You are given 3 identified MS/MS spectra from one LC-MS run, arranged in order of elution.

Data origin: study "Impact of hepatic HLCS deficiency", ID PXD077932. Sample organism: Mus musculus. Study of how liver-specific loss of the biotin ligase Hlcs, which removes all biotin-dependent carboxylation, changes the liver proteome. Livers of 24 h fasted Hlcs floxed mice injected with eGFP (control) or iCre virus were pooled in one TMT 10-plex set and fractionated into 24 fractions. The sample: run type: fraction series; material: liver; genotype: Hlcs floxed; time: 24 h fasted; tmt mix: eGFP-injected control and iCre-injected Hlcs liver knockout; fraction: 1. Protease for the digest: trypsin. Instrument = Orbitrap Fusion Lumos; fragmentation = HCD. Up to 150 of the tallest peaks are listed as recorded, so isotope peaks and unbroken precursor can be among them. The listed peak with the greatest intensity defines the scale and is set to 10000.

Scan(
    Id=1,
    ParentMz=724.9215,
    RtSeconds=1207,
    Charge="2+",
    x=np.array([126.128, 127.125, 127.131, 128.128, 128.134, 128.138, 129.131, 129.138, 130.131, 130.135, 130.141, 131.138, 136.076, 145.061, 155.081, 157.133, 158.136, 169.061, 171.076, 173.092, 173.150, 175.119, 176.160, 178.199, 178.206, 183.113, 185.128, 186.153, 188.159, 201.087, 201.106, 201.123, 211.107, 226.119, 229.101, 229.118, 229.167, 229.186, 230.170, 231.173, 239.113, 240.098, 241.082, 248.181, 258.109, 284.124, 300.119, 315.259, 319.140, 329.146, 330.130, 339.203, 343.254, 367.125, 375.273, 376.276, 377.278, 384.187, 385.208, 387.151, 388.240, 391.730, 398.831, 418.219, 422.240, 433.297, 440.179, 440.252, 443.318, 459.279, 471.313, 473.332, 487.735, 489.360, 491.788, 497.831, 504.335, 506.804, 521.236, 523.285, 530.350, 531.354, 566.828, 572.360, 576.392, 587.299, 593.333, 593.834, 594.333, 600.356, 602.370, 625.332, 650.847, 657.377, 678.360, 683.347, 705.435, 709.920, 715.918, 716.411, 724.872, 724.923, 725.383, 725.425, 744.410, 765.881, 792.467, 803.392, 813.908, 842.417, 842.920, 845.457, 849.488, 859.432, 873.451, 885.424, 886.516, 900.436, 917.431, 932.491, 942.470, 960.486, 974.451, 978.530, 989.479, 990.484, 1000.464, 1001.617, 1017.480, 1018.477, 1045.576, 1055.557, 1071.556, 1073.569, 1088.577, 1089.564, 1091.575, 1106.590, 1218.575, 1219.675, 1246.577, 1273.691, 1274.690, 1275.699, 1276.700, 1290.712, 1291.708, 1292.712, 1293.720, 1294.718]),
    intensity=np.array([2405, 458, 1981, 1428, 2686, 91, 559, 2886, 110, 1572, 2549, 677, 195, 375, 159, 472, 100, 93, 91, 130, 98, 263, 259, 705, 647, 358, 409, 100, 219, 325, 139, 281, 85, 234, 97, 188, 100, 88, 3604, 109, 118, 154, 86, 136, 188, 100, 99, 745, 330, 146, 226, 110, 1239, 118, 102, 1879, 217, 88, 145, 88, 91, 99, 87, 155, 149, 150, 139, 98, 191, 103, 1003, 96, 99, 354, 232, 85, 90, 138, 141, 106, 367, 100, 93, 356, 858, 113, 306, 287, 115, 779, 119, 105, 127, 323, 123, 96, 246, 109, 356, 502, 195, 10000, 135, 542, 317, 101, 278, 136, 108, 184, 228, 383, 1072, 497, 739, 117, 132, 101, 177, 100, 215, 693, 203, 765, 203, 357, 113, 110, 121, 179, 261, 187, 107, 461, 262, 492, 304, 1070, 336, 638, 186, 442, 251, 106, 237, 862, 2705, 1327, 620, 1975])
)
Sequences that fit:
  [TMT6plex]-LQEGSESLK[TMT6plex] (confidence 99%)
Calculated monoisotopic mass: 1447.8288 Da | Share of listed intensity explained: 65% | Bonds covered: 8 of 8 | From protein: Signal transducer and activator of transcription 2 (Stat2, Q9WVL2) | Position in protein: 350-358 | Species: Mus musculus | Precursor neutral mass: 1447.828 Da
Identified fragments:
m/z 126.128: reporter ion
m/z 127.125: reporter ion
m/z 127.131: reporter ion
m/z 128.128: reporter ion
m/z 128.134: reporter ion
m/z 128.138: reporter ion
m/z 129.131: reporter ion
m/z 129.138: reporter ion
m/z 130.131: reporter ion
m/z 130.135: reporter ion
m/z 130.141: reporter ion
m/z 131.138: reporter ion
m/z 230.170: intact tag
m/z 231.173: intact tag iso1
m/z 315.259: a1
m/z 343.254: b1
m/z 376.276: y1
m/z 377.278: y1 iso1
m/z 443.318: a2
m/z 471.313: b2
m/z 489.360: y2
m/z 572.360: a3
m/z 576.392: y3
m/z 600.356: b3
m/z 657.377: b4
m/z 705.435: y4
m/z 715.918: precursor-H2O(2+)
m/z 716.411: precursor-NH3(2+)
m/z 724.923: precursor(2+)
m/z 725.425: precursor(2+) iso1
m/z 744.410: b5
m/z 792.467: y5
m/z 845.457: a6
m/z 849.488: y6
m/z 873.451: b6
m/z 932.491: a7
m/z 942.470: b7-H2O
m/z 960.486: b7
m/z 978.530: y7
m/z 1045.576: a8
m/z 1055.557: b8-H2O
m/z 1073.569: b8
m/z 1088.577: y8-H2O
m/z 1089.564: y8-NH3
m/z 1106.590: y8

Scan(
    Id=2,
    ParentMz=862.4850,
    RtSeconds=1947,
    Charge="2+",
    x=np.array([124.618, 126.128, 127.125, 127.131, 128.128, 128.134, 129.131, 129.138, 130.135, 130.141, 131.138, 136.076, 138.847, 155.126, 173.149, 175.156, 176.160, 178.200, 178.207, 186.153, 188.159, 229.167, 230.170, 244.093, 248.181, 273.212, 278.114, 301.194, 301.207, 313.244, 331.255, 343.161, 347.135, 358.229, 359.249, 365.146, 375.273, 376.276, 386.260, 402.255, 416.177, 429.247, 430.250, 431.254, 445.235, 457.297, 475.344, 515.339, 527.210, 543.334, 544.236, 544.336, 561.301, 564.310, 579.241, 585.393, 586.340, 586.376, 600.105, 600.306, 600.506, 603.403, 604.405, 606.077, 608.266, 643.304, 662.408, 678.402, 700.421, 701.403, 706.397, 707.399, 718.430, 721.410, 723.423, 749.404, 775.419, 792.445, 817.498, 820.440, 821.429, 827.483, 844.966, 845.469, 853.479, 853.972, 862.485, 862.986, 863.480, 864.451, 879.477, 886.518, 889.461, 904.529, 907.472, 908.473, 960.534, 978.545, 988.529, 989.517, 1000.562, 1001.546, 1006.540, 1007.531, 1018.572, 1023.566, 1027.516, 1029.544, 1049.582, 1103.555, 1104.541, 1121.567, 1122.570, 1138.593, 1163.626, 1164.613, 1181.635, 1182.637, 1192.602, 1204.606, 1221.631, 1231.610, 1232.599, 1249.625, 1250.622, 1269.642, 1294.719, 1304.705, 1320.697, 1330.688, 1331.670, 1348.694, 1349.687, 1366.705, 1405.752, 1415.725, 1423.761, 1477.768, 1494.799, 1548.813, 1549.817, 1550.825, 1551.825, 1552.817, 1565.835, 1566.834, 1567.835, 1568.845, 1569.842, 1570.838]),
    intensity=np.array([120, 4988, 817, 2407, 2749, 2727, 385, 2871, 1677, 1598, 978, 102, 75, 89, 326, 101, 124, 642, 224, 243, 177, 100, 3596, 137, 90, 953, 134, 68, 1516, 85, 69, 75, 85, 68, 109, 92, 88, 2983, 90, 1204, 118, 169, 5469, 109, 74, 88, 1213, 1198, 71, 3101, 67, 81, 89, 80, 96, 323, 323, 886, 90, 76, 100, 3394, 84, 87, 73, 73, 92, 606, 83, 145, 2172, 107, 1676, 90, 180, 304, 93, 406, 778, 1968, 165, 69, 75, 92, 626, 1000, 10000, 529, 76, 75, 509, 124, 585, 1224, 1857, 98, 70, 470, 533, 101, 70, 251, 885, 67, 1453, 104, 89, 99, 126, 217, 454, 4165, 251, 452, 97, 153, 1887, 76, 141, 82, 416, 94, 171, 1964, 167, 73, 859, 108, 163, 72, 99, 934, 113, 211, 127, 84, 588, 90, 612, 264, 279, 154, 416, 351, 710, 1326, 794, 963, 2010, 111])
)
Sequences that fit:
  [TMT6plex]-AEIYNSVDQVK[TMT6plex] (confidence 99%)
Calculated monoisotopic mass: 1722.9558 Da | Share of listed intensity explained: 85% | Bonds covered: 10 of 10 | From protein: 17-beta-hydroxysteroid dehydrogenase 13 (Hsd17b13, Q8VCR2) | Position in protein: 98-108 | Species: Mus musculus | Precursor neutral mass: 1722.955 Da
Identified fragments:
m/z 126.128: reporter ion
m/z 127.125: reporter ion
m/z 127.131: reporter ion
m/z 128.128: reporter ion
m/z 128.134: reporter ion
m/z 129.131: reporter ion
m/z 129.138: reporter ion
m/z 130.135: reporter ion
m/z 130.141: reporter ion
m/z 131.138: reporter ion
m/z 136.076: imm Y
m/z 230.170: intact tag
m/z 244.093: int DQ
m/z 273.212: a1
m/z 278.114: int YN
m/z 301.207: b1
m/z 343.161: int VDQ
m/z 347.135: int YNS-H2O
m/z 359.249: y1-NH3
m/z 365.146: int YNS
m/z 376.276: y1
m/z 402.255: a2
m/z 416.177: int NSVD
m/z 430.250: b2
m/z 431.254: b2 iso1
m/z 475.344: y2
m/z 515.339: a3
m/z 543.334: b3
m/z 544.336: b3 iso1
m/z 585.393: y3-H2O
m/z 586.376: y3-NH3
m/z 603.403: y3
m/z 604.405: y3 iso1
m/z 678.402: a4
m/z 700.421: y4-H2O
m/z 701.403: y4-NH3
m/z 706.397: b4
m/z 707.399: b4 iso1
m/z 718.430: y4
m/z 792.445: a5
m/z 817.498: y5
m/z 820.440: b5
m/z 853.479: precursor-H2O(2+)
m/z 853.972: precursor-NH3(2+)
m/z 862.485: precursor(2+)
m/z 862.986: precursor(2+) iso1
m/z 863.480: precursor(2+) iso2
m/z 879.477: a6
m/z 886.518: y6-H2O
m/z 889.461: b6-H2O
m/z 904.529: y6
m/z 907.472: b6
m/z 908.473: b6 iso1
m/z 978.545: a7
m/z 988.529: b7-H2O
m/z 989.517: b7-NH3
m/z 1000.562: y7-H2O
m/z 1001.546: y7-NH3
m/z 1006.540: b7
m/z 1018.572: y7
m/z 1103.555: b8-H2O
m/z 1104.541: b8-NH3
m/z 1121.567: b8
m/z 1122.570: b8 iso1
m/z 1163.626: y8-H2O
m/z 1164.613: y8-NH3
m/z 1181.635: y8
m/z 1182.637: y8 iso1
m/z 1221.631: a9
m/z 1231.610: b9-H2O
m/z 1232.599: b9-NH3
m/z 1249.625: b9
m/z 1250.622: b9 iso1
m/z 1294.719: y9
m/z 1320.697: a10
m/z 1330.688: b10-H2O
m/z 1331.670: b10-NH3
m/z 1348.694: b10
m/z 1349.687: b10 iso1
m/z 1405.752: y10-H2O
m/z 1423.761: y10

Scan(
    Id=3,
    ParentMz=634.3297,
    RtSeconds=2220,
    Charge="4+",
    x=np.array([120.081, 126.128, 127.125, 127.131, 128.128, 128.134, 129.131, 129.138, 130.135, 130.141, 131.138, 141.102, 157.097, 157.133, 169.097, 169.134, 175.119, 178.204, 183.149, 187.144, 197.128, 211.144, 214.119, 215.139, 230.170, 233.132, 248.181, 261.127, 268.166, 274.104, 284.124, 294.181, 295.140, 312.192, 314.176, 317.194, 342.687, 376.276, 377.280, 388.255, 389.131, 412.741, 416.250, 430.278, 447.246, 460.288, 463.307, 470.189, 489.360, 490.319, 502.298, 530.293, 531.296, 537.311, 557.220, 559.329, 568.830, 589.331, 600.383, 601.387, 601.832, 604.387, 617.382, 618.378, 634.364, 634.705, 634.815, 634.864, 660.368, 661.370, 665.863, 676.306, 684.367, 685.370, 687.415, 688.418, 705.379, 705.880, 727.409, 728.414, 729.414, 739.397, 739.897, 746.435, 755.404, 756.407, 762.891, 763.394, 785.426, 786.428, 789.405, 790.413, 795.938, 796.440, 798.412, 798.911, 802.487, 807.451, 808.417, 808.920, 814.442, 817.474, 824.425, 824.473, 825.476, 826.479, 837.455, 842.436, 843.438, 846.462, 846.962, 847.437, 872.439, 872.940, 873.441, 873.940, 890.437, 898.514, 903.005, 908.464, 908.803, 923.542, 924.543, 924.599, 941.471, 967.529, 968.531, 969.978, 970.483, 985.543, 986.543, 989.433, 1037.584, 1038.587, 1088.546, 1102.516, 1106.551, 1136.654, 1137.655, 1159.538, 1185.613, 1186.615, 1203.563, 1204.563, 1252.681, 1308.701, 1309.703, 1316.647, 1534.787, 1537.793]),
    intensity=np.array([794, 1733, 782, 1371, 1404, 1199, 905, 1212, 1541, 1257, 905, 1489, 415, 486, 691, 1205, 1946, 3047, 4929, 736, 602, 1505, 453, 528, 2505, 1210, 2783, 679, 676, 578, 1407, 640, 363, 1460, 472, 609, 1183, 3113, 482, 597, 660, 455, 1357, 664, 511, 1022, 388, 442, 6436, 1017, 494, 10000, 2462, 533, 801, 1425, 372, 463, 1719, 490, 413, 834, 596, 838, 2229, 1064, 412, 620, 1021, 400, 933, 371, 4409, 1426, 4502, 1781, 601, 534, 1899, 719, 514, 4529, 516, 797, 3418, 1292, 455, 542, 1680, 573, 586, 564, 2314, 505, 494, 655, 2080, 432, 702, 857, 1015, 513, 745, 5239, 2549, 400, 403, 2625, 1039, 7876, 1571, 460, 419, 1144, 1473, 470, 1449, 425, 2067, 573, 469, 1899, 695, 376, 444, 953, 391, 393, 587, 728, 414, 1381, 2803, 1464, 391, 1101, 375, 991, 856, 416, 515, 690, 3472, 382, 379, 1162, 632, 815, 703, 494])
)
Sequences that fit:
  [TMT6plex]-WNPGASPADTGDVNVHSGIIAAR (confidence 99%)
Calculated monoisotopic mass: 2533.2876 Da | Share of listed intensity explained: 46% | Bonds covered: 18 of 22 | From protein: Glycogen debranching enzyme (Agl, F8VPN4) | Position in protein: 680-702 | Species: Mus musculus | Precursor neutral mass: 2533.290 Da
Identified fragments:
m/z 126.128: reporter ion
m/z 127.125: reporter ion
m/z 127.131: reporter ion
m/z 128.128: reporter ion
m/z 128.134: reporter ion
m/z 129.131: reporter ion
m/z 129.138: reporter ion
m/z 130.135: reporter ion
m/z 130.141: reporter ion
m/z 131.138: reporter ion
m/z 175.119: y1
m/z 230.170: intact tag
m/z 274.104: int DTG
m/z 284.124: int PAD
m/z 317.194: y3
m/z 388.255: a1
m/z 389.131: int DTGD
m/z 412.741: y8(2+)
m/z 416.250: b1
m/z 430.278: y4
m/z 502.298: a2
m/z 530.293: b2
m/z 531.296: b2 iso1
m/z 557.220: int PADTGD
m/z 568.830: y11(2+)
m/z 600.383: y6
m/z 601.387: y6 iso1
m/z 684.367: b4
m/z 685.370: b4 iso1
m/z 687.415: y7
m/z 688.418: y7 iso1
m/z 705.379: y14(2+)
m/z 705.880: y14(2+) iso1
m/z 727.409: a5
m/z 728.414: a5 iso1
m/z 729.414: a5 iso2
m/z 755.404: b5
m/z 756.407: b5 iso1
m/z 762.891: y15(2+)
m/z 763.394: y15(2+) iso1
m/z 789.405: y16-H2O(2+)
m/z 798.412: y16(2+)
m/z 798.911: y16(2+) iso1
m/z 807.451: y8-NH3
m/z 814.442: a6
m/z 824.425: b6-H2O
m/z 824.473: y8
m/z 825.476: y8 iso1
m/z 826.479: y8 iso2
m/z 842.436: b6
m/z 843.438: b6 iso1
m/z 923.542: y9
m/z 924.543: y9 iso1
m/z 1037.584: y10
m/z 1038.587: y10 iso1
m/z 1136.654: y11
m/z 1137.655: y11 iso1
m/z 1308.701: y13
m/z 1309.703: y13 iso1